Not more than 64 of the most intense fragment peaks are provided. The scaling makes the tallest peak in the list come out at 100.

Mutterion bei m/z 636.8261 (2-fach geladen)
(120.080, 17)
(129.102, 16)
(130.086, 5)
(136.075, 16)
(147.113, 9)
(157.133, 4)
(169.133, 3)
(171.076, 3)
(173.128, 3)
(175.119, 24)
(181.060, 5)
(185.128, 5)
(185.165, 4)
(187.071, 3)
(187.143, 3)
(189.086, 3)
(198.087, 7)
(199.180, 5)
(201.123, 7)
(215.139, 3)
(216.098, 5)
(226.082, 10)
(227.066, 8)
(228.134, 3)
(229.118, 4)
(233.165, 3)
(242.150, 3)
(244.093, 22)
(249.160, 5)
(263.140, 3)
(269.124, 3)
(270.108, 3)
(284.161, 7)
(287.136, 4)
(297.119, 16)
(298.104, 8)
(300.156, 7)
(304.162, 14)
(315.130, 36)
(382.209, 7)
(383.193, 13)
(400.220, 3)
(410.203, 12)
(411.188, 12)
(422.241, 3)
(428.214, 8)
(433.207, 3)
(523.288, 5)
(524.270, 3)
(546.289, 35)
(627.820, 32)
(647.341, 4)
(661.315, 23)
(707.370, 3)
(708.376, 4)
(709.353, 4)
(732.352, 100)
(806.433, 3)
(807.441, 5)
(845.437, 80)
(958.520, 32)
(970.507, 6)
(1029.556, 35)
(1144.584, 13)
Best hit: QDALIADLEER (prob. 0.99)
Modified residues: none
Chemical formula: C53H89N15O21
Explained intensity: 76%
Backbone bonds with an ion: 10 of 10
Observed mass: 1271.638 Da
Residues the ladder does not order: none
Fragment ions:
- internal-AL-CO, 157.133
- y1, 175.119
- internal-AL, 185.128
- internal-DA, 187.071
- internal-DL-CO, 201.123
- a2, 216.098
- b2-H2O, 226.082
- b2-NH3, 227.066
- internal-DL, 229.118
- b2, 244.093
- a3, 287.136
- b3-H2O, 297.119
- b3-NH3, 298.104
- internal-DAL, 300.156
- y2, 304.162
- b3, 315.130
- a4, 400.220
- b4-H2O, 410.203
- b4-NH3, 411.188
- b4, 428.214
- y3, 433.207
- b5-H2O, 523.288
- b5-NH3, 524.270
- y4, 546.289
- parent-H2O++, 627.820
- y5, 661.315
- b7-H2O, 709.353
- y6, 732.352
- y7, 845.437
- y8, 958.520
- y9, 1029.556
- y10, 1144.584

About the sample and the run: Protein cleavage by trypsin. Spectrometer: Orbitrap Fusion Lumos.